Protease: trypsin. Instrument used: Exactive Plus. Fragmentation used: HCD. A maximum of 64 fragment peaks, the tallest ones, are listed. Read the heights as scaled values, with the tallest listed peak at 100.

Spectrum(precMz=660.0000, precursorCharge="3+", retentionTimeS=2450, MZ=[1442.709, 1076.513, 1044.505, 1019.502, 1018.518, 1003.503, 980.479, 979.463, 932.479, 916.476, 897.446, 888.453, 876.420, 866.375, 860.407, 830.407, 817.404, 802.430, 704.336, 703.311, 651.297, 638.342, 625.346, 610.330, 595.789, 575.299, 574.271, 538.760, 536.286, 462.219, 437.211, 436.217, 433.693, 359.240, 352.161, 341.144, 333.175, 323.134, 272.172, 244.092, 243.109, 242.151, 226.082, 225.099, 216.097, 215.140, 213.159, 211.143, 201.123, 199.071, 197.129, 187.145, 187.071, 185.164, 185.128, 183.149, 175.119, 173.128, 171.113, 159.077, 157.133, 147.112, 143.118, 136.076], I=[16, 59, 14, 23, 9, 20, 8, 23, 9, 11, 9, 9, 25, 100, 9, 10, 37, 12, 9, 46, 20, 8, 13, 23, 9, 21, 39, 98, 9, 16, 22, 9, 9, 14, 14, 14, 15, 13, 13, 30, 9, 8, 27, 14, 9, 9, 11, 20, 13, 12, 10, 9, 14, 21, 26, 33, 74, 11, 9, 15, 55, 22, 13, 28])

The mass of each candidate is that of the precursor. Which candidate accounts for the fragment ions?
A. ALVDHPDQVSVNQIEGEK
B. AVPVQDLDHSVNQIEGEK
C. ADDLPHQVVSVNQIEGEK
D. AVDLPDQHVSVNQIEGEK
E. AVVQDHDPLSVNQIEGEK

A (ALVDHPDQVSVNQIEGEK).

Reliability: firm, 99%
Peak labels: y1 (147.112), a2 (157.133), b2 (185.128), y3 (333.175), internal-PDQ (341.144), internal-VDH (352.161), y4 (462.219), b5 (536.286), y5 (575.299), y7 (817.404), b8 (876.420), y8 (916.476), y9 (1003.503), b10-H2O (1044.505), y13 (1442.709)